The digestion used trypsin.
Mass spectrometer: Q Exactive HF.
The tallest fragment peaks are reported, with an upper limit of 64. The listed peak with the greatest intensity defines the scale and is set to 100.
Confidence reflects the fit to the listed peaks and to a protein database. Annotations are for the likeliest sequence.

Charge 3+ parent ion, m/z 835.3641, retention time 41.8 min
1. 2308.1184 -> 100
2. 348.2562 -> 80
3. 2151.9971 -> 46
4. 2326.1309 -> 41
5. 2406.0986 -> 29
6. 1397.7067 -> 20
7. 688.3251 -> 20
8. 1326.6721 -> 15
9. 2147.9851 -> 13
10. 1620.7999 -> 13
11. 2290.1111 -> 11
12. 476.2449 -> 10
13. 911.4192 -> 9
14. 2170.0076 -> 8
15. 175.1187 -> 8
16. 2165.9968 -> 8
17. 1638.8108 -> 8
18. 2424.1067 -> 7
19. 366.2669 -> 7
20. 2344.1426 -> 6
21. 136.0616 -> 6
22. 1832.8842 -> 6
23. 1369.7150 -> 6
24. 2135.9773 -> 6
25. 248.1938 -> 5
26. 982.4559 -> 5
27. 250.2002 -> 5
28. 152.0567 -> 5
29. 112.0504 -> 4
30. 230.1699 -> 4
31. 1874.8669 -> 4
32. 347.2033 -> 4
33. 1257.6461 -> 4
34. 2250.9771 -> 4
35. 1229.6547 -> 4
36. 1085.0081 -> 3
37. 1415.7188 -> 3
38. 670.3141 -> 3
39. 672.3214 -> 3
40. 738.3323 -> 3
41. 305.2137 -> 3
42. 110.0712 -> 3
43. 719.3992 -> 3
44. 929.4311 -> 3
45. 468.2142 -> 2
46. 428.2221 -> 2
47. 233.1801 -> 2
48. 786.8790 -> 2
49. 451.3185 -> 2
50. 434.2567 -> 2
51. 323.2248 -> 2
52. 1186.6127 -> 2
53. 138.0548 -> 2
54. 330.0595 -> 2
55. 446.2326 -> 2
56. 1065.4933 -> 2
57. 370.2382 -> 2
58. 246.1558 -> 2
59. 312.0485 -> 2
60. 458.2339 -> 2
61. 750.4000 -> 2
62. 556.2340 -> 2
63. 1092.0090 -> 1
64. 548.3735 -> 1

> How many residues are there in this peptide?
22 residues.

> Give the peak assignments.
y1 +R = 175.1187, y2 +A = 246.1558, y3 +T = 347.2033, y4 +E = 476.2449, y6 +PD = 688.3251, b1 +(+304.21)-E = 434.2567, b3 +ER = 719.3992, b10 = 1186.6127, b11 +A = 1257.6461, y4-18 = 458.2339, y6-18 = 670.3141, y9-98 = 911.4192, y10-98 = 982.4559, b12-98 = 1326.6721, b13-98 = 1397.7067, a11 = 1229.6547, whole tag = 305.2137

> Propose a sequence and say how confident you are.
(+304.21)-EERPGAAGGGAS(+79.97)APGS(+79.97)PDETAR
Posterior probability: 99%

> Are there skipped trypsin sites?
Missed sites: 0.

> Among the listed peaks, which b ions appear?
b1, b3, b10 and b11.